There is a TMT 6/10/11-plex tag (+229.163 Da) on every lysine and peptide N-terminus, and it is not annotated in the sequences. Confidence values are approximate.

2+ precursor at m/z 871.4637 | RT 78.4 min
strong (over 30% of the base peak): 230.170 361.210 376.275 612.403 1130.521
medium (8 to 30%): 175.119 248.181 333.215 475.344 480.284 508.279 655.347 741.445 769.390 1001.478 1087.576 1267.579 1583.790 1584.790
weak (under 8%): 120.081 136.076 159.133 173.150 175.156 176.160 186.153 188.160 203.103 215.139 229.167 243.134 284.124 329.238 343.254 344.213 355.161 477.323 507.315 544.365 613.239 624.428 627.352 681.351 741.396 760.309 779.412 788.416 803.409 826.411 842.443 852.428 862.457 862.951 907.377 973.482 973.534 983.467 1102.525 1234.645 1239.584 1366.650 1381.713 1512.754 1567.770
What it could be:
  MFFNTMEHVK, probability 0.99
Theoretical neutral mass: 1740.9097 Da | Precursor error: +1.8 ppm | Share of listed intensity explained: 74% | Bond coverage: 8 of 9 | From protein: Muscle-specific protein 300 kDa (Msp300, M9MRD1) | Neutral mass: 1740.913 Da | Stretches of unproven order: T5-M6
Peak assignments: 376.28: y1+, 475.34: y2+, 612.40: y3+, 741.45: y4+, 973.53: y6+, 1087.58: y7+, 1234.65: y8+, 1381.71: y9+, 361.21: b1+, 508.28: b2+, 655.35: b3+, 769.39: b4+, 1001.48: b6+, 1130.52: b7+, 1267.58: b8+, 1366.65: b9+, 852.43: b5-H2O+, 983.47: b6-H2O+, 333.22: a1+, 480.28: a2+, 627.35: a3+, 741.40: a4+, 973.48: a6+, 1102.53: a7+, 1239.58: a8+, 862.46: p-H2O++, 862.95: p-NH3++, 120.08: immonium F, 230.17: intact tag

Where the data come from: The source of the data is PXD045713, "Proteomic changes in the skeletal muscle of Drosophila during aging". The sample comes from Drosophila melanogaster. Recorded for this sample: run type: fraction series; strain: w1118; material: thorax (skeletal muscle), male; mixed conditions: age 1 week and 8 weeks; fraction: 14. The proteins were cleaved with trypsin. Tandem mass spectra were obtained on Orbitrap Fusion by means of HCD fragmentation.